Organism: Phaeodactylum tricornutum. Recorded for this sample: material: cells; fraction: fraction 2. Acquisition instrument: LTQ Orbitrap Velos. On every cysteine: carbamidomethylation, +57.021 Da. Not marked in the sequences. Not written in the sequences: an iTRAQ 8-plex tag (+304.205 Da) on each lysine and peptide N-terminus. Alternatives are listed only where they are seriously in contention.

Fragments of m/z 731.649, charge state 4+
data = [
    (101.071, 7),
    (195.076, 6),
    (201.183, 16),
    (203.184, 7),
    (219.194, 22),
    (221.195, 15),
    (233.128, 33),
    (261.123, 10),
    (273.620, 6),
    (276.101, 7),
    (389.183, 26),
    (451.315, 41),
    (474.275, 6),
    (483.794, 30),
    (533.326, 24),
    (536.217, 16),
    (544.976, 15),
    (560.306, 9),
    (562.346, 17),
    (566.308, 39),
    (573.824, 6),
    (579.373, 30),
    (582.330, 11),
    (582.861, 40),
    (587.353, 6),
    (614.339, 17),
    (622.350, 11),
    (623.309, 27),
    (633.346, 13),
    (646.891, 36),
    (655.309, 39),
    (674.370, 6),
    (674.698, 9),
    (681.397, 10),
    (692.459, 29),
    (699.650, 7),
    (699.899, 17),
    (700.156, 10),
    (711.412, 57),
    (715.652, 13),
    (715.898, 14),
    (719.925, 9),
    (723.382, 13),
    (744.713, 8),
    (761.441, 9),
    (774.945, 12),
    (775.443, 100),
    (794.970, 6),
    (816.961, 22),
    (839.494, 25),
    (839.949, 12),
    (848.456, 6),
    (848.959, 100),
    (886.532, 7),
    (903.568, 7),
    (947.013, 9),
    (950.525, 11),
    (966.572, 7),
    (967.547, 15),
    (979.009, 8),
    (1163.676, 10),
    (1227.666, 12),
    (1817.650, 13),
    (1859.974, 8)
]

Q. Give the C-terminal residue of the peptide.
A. Lysine, written K.

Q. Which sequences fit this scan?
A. GKGDVVQEQM(ox)PYQM(ox)LQK
Estimated probability: 99%

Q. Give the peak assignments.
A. b10++ (848.959), b9++ (775.443), b8++ (711.412), y1 (451.315), b6++ (582.861), b7++ (646.891), internal PY-CO (233.128), y2 (579.373), b4++ (483.794), y3 (692.459), internal PYQ (389.183), y4 (839.494), b5++ (533.326), y2-NH3 (562.346), y7++ (614.339), internal QM(ox)PY (536.217), y5 (967.547), p-CH4SO++++ isotope (715.898), p-CH4SO++++ (715.652), y7 (1227.666), b10-H2O++ (839.949), y7-CH4SO++ (582.330), y5-NH3 (950.525), internal PY (261.123), y7-CH4SO (1163.676), b12++ (979.009), Q immonium (101.071), internal QM(ox) (276.101), b4 (966.572)